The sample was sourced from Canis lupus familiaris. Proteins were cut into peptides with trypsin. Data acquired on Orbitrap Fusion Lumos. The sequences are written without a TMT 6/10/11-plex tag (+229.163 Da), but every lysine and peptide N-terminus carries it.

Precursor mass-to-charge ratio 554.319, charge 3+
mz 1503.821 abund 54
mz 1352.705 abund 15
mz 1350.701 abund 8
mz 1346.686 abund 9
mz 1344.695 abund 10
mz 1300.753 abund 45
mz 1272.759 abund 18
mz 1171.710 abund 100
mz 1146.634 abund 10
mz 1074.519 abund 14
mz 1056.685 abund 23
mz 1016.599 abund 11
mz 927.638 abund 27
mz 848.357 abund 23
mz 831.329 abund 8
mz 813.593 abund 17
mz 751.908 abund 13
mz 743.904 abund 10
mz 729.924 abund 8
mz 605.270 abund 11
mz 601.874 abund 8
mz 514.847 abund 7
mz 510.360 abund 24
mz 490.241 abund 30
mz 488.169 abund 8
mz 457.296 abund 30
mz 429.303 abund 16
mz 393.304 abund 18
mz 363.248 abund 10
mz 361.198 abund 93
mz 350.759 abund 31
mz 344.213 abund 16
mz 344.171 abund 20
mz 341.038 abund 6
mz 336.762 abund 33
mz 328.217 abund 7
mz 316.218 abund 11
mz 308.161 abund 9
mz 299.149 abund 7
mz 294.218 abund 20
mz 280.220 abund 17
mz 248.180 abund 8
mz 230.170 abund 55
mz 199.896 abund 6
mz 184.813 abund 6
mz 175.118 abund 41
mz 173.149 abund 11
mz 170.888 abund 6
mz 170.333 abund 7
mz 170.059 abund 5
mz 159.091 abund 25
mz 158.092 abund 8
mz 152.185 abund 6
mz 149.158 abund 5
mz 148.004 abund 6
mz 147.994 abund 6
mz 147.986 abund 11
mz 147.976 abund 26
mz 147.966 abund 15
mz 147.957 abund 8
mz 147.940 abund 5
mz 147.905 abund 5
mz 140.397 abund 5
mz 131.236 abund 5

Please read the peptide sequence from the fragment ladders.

The precursor, m/z 554.319 with charge state 3+, has neutral mass 1659.935 Da.

y series | from C-terminus | start H2O + H+ (19.018):
y1 175.118: +156.100 = R
y2 361.198: +186.080 = W
y3 490.241: +129.043 = E
y4 605.270: +115.029 = D
y6 848.357: +243.087 = a gap, perhaps D + Q, or E + N, or G + W
y8 1074.519: +226.162 = possibly L/I + L/I
Going from the last y ion to the whole peptide (MH+): 586.42 = K(+229.16) with the terminal +229.16

Reading from the N-terminal end, the b series starts at a proton (1.007):
b ion 813.593: +812.586 = an unassigned stretch
b ion 927.638: +114.045 = N
b ion 1056.685: +129.047 = E
b ion 1171.710: +115.025 = D
b ion 1300.753: +129.043 = E
From the final b ion to the whole peptide (MH+ minus water): 342.18 = a gap, perhaps R + W

Together the steps give K<226.162>NEDEWR, with each open stretch written as its mass.

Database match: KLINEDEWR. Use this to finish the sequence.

LI accounts for the 226.162 gap (calc. 226.168).
Peptide mass: 1659.935 Da (calculated).

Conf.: 99%
Ion assignments: {"y1-17": 158.09, "imm W": 159.09, "y1": 175.12, "cleaved tag": 230.17, "b1(2+)": 294.22, "y2-17": 344.17, "b2(2+)": 350.76, "y2": 361.20, "y3": 490.24, "y4": 605.27, "b3": 813.59, "y6-17": 831.33, "y6": 848.36, "b4": 927.64, "b5": 1056.69, "y8": 1074.52, "b6": 1171.71, "a7": 1272.76, "b7": 1300.75}